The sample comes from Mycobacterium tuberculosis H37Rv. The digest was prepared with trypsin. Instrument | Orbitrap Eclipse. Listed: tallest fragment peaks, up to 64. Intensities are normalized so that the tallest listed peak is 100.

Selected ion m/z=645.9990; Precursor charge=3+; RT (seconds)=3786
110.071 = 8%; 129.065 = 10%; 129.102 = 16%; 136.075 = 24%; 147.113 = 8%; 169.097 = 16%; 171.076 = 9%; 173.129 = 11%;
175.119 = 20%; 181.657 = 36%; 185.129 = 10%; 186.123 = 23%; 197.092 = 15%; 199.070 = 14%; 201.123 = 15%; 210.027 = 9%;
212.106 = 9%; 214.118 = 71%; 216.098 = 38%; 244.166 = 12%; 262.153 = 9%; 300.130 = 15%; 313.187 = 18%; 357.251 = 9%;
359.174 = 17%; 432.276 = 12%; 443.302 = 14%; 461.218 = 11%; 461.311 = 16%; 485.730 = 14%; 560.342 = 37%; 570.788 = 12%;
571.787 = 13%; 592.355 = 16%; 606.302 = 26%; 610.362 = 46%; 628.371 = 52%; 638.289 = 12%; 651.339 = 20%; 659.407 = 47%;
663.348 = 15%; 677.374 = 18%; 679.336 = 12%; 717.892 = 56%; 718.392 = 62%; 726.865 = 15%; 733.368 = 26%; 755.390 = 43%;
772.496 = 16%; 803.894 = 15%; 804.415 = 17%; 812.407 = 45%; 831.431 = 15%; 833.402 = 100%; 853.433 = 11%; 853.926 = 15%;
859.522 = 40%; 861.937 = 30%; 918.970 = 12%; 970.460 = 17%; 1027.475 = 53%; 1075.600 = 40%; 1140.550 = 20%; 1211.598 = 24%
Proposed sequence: VNVNGGAIALGHPVGC[Carbamidomethyl]TGSR, probability 99%
Molecular formula: C80H134N28O26S; Bond coverage: 12 of 19; Species: Mycobacterium tuberculosis; Observed mass: 1934.975 Da; Residues whose order the peaks leave open: G6-I8, P13-G18
Ions assigned: y8 at 833.402 | b2 at 214.118 | y10 at 1027.475 | y17^2 at 812.407 | y16^2 at 755.390 | y18^2 at 861.937 | y12^2 at 606.302 | y12 at 1211.598 | a2 at 186.123 | y1 at 175.119 | y11 at 1140.550 | b3 at 313.187 | y9 at 970.460 | b2-NH3 at 197.092 | y15^2 at 726.865 | y17-NH3^2 at 803.894 | internal NGGA at 300.130 | y9^2 at 485.730 | y19^2 at 918.970 | y11^2 at 570.788 | y18-NH3^2 at 853.433 | y2 at 262.153 | immonium H at 110.071
Probable second peptide in the scan: TNSESIVGAATLK/2 at m/z 645.85, with y1 at 147.113 | b2 at 216.098 | y6 at 560.342 | y7 at 659.407 | y8 at 772.496 | y9 at 859.522 | y11 at 1075.600